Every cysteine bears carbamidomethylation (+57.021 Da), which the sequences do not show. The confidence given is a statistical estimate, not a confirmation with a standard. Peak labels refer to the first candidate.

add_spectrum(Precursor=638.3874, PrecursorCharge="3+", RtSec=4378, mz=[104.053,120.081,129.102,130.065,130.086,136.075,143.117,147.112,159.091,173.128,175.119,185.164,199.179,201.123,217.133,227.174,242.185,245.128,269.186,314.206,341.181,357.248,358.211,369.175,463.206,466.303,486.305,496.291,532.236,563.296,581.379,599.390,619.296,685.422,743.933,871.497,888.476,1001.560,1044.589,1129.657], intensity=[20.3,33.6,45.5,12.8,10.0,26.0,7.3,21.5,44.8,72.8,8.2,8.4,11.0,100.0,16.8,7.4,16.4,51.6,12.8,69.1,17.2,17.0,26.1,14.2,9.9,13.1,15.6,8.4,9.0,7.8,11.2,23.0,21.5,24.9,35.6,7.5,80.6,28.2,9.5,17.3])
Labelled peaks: F immonium = 120.08, y1-H2O = 129.10, y1-NH3 = 130.09, y1 = 147.11, a2 = 173.13, internal LL-CO = 199.18, b2 = 201.12, internal PF-CO = 217.13, internal LL = 227.17, internal IK = 242.19, internal PF = 245.13, b3 = 314.21, internal LPF = 358.21, internal PFIK = 486.31, internal PFIKL = 599.39, y14 2+ = 743.93, y9 = 888.48, y10 = 1001.56, y11 = 1129.66
Best hit: SLLLPFIKLPTTGNSLAK
Match probability: 0.90
Mass error: +0.3 ppm
Share of listed intensity explained: 69%
Measured neutral mass: 1912.140 Da
Residues whose order the peaks leave open: S1-L2, P5-I7, P10-A17

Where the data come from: Species of origin: Homo sapiens. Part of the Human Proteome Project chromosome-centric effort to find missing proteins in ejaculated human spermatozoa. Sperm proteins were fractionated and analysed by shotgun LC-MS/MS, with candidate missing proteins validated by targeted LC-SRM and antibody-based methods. The sample: material: ejaculated spermatozoa. Proteolytic enzyme: trypsin. Fragment ions were generated by HCD.